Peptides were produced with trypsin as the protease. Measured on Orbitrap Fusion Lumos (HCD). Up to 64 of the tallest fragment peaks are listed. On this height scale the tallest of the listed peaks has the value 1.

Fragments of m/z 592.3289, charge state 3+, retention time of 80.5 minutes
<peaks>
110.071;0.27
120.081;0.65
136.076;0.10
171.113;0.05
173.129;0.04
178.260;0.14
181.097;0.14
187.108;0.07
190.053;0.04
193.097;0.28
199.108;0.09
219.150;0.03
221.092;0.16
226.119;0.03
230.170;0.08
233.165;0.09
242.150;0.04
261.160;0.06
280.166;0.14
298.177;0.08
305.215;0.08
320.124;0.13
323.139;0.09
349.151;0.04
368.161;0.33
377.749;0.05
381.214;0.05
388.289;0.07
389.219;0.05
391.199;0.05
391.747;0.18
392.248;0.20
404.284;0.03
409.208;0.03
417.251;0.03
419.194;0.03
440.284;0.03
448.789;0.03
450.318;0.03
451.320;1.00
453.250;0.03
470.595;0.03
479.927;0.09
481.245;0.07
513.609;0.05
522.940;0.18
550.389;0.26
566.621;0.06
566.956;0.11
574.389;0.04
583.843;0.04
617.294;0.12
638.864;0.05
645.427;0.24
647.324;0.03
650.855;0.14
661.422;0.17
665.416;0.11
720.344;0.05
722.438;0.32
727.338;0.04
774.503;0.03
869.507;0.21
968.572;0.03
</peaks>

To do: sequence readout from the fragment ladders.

The neutral mass is 1773.965 Da for the 3+ precursor at m/z 592.3289.

The y series is read from the C-terminus and starts from water plus a proton (19.018):
y1 451.320: +432.302 = K(+304.21)
y2 550.389: +99.069 = V
y3 665.416: +115.027 = D
y4 722.438: +57.022 = G
y5 869.507: +147.069 = F
y6 968.572: +99.065 = V
From the last y ion to the whole peptide (MH+): 806.40 = residues not identified by this step

Stepping through the b ions from the N-terminus, beginning from a proton (1.007):
b2 221.092: +220.085 = a gap that could be G + Y
b3 368.161: +147.069 = F
b4 481.245: +113.084 = L/I

b 481.245 plus y 968.572 differs from the neutral mass plus two protons by 326.16 = residues not identified by this step

Sequence with mass gaps: <220.085>FL<326.16>VFGDVK[+304.2071]. L stands for leucine or isoleucine, which have the same mass.

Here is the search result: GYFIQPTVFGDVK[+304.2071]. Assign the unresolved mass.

The gap of 220.085 is GY, calculated 220.085.
The gap of 326.16 is QPT, calculated 326.159.
The peptide's calculated mass is 1773.963 Da.

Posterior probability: 99%
Fragment matches: 451.32 y1 +K[+304.2071], 550.39 y2 +V, 665.42 y3 +D, 722.44 y4 +G, 869.51 y5 +F, 968.57 y6 +V, 583.84 y8²⁺ +PT, 221.09 b2 +GY, 368.16 b3 +F, 481.25 b4 +I, 638.86 y9-H2O²⁺, 193.10 a2, 453.25 a4, 171.11 PT-CO internal, 181.10 PT-H2O internal, 199.11 PT internal, 226.12 QP internal, 233.17 FI-CO internal, 242.15 IQ internal, 261.16 FI internal, 280.17 PTV-H2O internal, 298.18 PTV internal, 320.12 FGD internal, 389.22 FIQ internal, 419.19 VFGD internal, 617.29 PTVFGD internal, 120.08 F immonium, 136.08 Y immonium, 305.22 tag ion